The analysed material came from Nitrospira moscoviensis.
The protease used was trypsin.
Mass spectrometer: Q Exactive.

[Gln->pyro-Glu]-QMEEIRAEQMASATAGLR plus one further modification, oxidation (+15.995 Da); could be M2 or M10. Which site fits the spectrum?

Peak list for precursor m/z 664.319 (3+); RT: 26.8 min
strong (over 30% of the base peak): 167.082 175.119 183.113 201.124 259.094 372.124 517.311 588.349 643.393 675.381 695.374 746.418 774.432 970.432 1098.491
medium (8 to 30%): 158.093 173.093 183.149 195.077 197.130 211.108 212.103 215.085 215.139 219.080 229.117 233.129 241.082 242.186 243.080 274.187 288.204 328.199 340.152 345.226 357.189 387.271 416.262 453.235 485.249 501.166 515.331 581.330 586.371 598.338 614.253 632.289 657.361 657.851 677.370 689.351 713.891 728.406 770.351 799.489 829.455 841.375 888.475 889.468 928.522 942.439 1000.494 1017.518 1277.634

The position is M10, as in [Gln->pyro-Glu]-QMEEIRAEQM[Oxidation]ASATAGLR. Looking at b3 at 372.124, b8 at 970.432 and b9 at 1098.491, the match is with M10, not with M2.

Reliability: 0.99
Peak identities:
y7: 675.38
y1: 175.12
y6: 588.35
y5: 517.31
y8: 746.42
b9: 1098.49
b8: 970.43
int(EE): 259.09
b3: 372.12
int(EE-H2O): 241.08
b2: 243.08
b4: 501.17
y4: 416.26
y3: 345.23
b6: 770.35
a2: 215.09
int(RAEQ): 485.25
a8: 942.44
y9-CH4SO: 829.46
y1-NH3: 158.09
y8-H2O: 728.41
y2: 288.20
b5: 614.25
y3-NH3: 328.20
y13++: 689.35
int(AT): 173.09
int(RAE): 357.19
int(M[Oxidation]A): 219.08
Probable second peptide in the scan: EVELKNPYENMGAQLVR (3+, m/z 664.01): b2 229.12, y2 274.19, y3 387.27, y4 515.33, y5 586.37, y6 643.39, y7 774.43, y8 888.48, y9 1017.52, y11 1277.63